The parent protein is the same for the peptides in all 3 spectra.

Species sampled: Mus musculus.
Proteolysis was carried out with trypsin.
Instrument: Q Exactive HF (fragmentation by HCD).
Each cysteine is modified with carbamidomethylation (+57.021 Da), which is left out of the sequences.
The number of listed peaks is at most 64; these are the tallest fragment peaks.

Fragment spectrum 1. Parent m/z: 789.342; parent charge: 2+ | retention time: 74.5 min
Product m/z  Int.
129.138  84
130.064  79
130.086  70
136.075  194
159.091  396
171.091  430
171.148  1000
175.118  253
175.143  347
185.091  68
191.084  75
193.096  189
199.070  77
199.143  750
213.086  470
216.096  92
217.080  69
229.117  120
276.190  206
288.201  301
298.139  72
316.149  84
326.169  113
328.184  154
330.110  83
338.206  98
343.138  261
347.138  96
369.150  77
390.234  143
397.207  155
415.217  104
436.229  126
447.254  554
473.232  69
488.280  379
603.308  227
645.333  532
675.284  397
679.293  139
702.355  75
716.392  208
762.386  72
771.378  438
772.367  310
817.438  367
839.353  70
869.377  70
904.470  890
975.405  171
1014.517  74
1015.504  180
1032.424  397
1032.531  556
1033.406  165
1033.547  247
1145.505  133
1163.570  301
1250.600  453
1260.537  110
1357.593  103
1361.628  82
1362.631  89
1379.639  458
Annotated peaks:
175.12	y1
675.28	y6
975.41	y8
1032.42	y9
1145.51	y10
1260.54	y11
1357.59	y12
679.29	y12^2
193.10	a2
136.08	imm Y
159.09	imm W
Leading candidate: GYPDIGWNPCGGER, very strong
Likely co-fragmented peptide: VVESMQSTLDAEIR/2 at m/z 789.39, with b2 199.14, y2 288.20, b3 328.18, b4 415.22, y4 488.28, y5 603.31, y6 716.39, y7 817.44, y8 904.47, y9 1032.53, y10 1163.57, y11 1250.60, y12 1379.64

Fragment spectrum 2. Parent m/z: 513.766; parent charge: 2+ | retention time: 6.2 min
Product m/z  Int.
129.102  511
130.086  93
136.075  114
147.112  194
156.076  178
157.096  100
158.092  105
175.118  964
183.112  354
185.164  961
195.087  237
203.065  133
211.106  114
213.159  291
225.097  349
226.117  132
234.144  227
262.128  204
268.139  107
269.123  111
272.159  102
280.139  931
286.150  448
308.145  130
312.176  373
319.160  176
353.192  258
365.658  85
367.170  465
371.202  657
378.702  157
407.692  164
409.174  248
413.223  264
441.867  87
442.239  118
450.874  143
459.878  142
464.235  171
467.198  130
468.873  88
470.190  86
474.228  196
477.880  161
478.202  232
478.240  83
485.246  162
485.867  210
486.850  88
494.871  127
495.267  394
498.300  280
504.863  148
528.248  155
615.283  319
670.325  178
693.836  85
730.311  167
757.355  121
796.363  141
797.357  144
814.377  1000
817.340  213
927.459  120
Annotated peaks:
147.11	y1
670.33	y7
757.36	y8
814.38	y9
407.69	y9^2
927.46	y10
464.24	y10^2
213.16	b2
129.10	y1-H2O
130.09	y1-NH3
796.36	y9-H2O
797.36	y9-NH3
185.16	a2
Leading candidate: VLGSGGHASNK, very strong

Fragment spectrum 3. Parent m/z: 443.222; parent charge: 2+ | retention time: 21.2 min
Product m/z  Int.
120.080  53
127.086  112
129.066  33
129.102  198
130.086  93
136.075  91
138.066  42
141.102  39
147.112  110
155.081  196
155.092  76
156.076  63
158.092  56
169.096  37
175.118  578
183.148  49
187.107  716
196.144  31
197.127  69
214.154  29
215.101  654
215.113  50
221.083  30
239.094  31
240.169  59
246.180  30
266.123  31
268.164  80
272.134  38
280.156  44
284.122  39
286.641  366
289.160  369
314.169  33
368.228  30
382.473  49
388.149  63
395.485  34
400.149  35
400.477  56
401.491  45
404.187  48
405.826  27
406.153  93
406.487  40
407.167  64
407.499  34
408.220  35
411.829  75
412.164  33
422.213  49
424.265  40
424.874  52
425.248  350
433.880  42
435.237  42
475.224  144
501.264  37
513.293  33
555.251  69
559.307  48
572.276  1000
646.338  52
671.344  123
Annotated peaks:
175.12	y1
289.16	y2
404.19	y3
475.22	y4
572.28	y5
286.64	y5^2
671.34	y6
215.10	b2
314.17	b3
158.09	y1-NH3
272.13	y2-NH3
555.25	y5-NH3
187.11	a2
141.10	int PA-CO
169.10	int PA
197.13	int VP
268.16	int VPA
284.12	int PAD
Leading candidate: DVVPADNR, very strong

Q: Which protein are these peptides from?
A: Ryanodine receptor 1 (Ryr1, E9PZQ0).